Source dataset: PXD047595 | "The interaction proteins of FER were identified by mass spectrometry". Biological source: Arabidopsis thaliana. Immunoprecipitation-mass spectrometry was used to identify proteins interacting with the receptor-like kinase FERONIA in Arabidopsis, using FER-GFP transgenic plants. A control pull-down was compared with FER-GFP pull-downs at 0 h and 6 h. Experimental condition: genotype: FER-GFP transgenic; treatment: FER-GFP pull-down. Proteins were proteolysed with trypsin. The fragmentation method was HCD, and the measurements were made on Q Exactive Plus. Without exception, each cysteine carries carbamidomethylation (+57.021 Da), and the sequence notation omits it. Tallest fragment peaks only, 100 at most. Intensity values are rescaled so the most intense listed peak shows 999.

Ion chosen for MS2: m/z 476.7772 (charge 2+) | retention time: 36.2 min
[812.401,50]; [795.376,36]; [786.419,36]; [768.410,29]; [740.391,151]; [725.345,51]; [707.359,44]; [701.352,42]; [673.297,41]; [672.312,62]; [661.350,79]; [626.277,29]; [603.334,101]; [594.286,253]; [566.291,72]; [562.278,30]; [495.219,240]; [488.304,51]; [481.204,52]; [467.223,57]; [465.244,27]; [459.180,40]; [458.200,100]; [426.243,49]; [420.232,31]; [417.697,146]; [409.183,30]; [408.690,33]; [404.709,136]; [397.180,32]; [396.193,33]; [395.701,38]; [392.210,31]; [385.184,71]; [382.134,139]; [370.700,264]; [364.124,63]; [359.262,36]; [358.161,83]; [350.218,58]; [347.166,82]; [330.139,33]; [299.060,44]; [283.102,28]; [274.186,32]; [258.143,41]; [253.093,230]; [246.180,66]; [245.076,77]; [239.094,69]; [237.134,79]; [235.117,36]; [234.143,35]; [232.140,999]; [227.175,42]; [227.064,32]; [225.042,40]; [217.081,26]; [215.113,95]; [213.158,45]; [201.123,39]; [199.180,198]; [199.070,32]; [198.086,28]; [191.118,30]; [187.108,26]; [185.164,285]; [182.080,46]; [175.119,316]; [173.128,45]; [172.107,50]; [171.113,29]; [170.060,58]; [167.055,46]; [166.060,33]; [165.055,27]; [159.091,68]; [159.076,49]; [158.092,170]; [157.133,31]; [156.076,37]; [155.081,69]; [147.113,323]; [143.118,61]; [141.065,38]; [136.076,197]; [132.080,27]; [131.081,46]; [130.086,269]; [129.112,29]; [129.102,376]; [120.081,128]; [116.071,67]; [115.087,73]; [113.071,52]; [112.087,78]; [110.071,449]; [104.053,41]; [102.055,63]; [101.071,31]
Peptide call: IVHDELVK (prob. 99%)
Mods: none; Formula: C43H73N11O13; Theoretical neutral mass: 951.5389 Da; Matched intensity: 38%; Bonds covered: 7 of 7; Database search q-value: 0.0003; Precursor neutral mass: 951.540 Da; Order not fixed by the main ion series: none
Assignments:
102.055 E immonium
110.071 H immonium
129.102 y1-H2O
130.086 y1-NH3
147.113 y1
185.164 a2
213.158 b2
246.180 y2
350.218 b3
358.161 int(DEL)
359.262 y3
364.124 int(HDE-H2O)
370.700 y6(2+)
382.134 int(HDE)
420.232 y7(2+)
465.244 b4
481.204 int(VHDE)
488.304 y4
495.219 int(HDEL)
566.291 a5
594.286 b5
603.334 y5
740.391 y6